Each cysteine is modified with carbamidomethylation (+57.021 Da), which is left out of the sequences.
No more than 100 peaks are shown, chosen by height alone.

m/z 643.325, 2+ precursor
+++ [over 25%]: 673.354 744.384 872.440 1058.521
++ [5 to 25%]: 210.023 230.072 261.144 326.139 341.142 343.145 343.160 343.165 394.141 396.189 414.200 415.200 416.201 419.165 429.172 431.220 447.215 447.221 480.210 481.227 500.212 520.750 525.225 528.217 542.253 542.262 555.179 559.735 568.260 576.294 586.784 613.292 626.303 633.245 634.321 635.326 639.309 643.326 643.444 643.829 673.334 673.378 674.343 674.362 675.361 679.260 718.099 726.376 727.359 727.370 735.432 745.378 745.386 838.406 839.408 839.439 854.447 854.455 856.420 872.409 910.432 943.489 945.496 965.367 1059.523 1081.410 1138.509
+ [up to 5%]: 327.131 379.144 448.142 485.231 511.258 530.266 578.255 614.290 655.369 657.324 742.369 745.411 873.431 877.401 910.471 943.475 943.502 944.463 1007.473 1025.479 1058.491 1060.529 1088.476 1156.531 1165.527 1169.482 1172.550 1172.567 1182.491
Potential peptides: not identified

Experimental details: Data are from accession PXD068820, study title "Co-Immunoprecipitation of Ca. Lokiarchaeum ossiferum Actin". Sampled organism(s): Candidatus Lokiarchaeum ossiferum. Conditions of this sample: material: formaldehyde-crosslinked cell lysate; treatment: anti-Lokiactin antibody pull-down; extract: immunoprecipitation, on-bead digest. Protease used: trypsin. Instrument of acquisition: timsTOF HT.